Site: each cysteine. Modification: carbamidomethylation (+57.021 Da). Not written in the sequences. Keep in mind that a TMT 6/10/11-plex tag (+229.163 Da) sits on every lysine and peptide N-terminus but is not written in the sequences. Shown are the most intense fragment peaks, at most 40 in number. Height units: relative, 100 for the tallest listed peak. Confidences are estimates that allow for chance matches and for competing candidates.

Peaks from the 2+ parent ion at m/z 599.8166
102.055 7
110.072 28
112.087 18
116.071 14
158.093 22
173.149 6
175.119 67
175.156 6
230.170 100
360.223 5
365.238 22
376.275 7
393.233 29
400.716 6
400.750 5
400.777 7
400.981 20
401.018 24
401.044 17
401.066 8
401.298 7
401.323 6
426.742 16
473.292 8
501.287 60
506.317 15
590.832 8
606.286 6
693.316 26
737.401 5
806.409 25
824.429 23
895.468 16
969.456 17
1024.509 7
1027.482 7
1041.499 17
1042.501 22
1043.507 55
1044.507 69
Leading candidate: YISGSSAER
P(correct): 0.99
Error: -0.5 ppm
Backbone bonds with an ion: 7 of 8
Precursor neutral mass: 1197.619 Da
Residues the ladder does not order: G4-S5
Matched peaks:
102.055 7 immonium E
110.072 28 n/a
112.087 18 immonium R-NH3
116.071 14 n/a
158.093 22 y1-NH3
173.149 6 n/a
175.119 67 y1
175.156 6 n/a
230.170 100 tag ion
360.223 5 n/a
365.238 22 a1
376.275 7 n/a
393.233 29 b1
400.716 6 n/a
400.750 5 n/a
400.777 7 n/a
400.981 20 n/a
401.018 24 n/a
401.044 17 n/a
401.066 8 n/a
401.298 7 n/a
401.323 6 n/a
426.742 16 n/a
473.292 8 n/a
501.287 60 n/a
506.317 15 b2
590.832 8 n/a
606.286 6 y6
693.316 26 y7
737.401 5 b5
806.409 25 y8
824.429 23 b6
895.468 16 b7
969.456 17 n/a
1024.509 7 b8
1027.482 7 n/a
1041.499 17 n/a
1042.501 22 n/a
1043.507 55 n/a
1044.507 69 n/a

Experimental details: Biological source: Rattus norvegicus. Proteins were subjected to digestion with trypsin. Acquired on Q Exactive with HCD.